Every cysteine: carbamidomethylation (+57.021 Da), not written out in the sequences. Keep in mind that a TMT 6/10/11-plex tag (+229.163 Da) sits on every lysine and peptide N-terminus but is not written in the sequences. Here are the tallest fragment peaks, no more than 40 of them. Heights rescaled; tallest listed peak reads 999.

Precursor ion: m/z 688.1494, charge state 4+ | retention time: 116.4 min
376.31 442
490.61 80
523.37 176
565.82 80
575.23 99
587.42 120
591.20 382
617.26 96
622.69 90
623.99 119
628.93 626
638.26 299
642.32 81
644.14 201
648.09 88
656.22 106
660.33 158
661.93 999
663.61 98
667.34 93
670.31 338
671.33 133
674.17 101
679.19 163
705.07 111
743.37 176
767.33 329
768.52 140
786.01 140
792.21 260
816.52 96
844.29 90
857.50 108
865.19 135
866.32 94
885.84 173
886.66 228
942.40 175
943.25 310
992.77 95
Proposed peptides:
#1 LKLEVELGNMQGLVEDFK	99%
Elemental formula: C116[13C]12H212N25[15N]3O35S | Calculated mass: 2748.5704 Da | Matched intensity: 26% | Cleavages seen: 7 of 17 | Measured neutral mass: 2748.568 Da
Peaks accounted for:
| m/z | ion |
|---|---|
| 376.31 | y1 |
| 523.37 | y2 |
| 638.26 | y3 |
| 767.33 | y4 |
| 490.61 | y6^2 |
| 642.32 | b7^2 |
| 857.50 | b11^2 |
| 885.84 | b12^2 |
| 942.40 | b13^2 or b4 |
| 768.52 | y4+i |

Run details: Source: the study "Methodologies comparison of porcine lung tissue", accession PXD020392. The sample was taken from Sus scrofa domesticus. Protein cleavage by trypsin. Acquired on Orbitrap Fusion Lumos with CID. Fragment tolerance: 0.5 m/z.